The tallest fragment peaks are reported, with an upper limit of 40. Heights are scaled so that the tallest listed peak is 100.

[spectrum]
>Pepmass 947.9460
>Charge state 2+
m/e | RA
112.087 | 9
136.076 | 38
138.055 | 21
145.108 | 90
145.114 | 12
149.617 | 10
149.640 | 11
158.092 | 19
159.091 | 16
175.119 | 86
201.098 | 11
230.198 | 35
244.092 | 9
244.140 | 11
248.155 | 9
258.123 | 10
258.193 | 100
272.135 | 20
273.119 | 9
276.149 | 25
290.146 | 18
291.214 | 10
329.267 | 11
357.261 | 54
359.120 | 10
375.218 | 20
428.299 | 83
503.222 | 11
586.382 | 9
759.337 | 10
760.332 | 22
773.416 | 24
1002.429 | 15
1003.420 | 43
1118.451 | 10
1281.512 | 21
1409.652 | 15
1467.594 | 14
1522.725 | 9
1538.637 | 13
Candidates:
- (+144.10)-LVAWYDNEYGYSN(+0.98)R (90%)
Modifications: an iTRAQ 4-plex tag on the N-terminus and deamidation on N13
Precursor error: +6.3 ppm
Explained intensity: 65%
Bonds covered: 9 of 13
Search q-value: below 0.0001
Species: Mus musculus
Measured neutral mass: 1893.877 Da
Order taken from the database: N7-E8, Y9-S12
Fragment assignments: 112.09 (Imm-R-NH3); 136.08 (Imm-Y); 158.09 (y1-NH3); 159.09 (Imm-W); 175.12 (y1); 230.20 (a1); 258.19 (b1); 272.14 (y2-H2O); 273.12 (y2-NH3); 290.15 (y2); 329.27 (a2); 357.26 (b2); 359.12 (internal DNE); 428.30 (b3); 760.33 (y6); 1003.42 (y8); 1118.45 (y9); 1281.51 (y10); 1467.59 (y11); 1538.64 (y12)

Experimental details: The biological source of the sample is Mus musculus. Recorded for this sample: material: sperm; itraq mix: Cmtm4 knockout and wild type. The proteins were cleaved with trypsin. Instrument for these spectra: Q Exactive.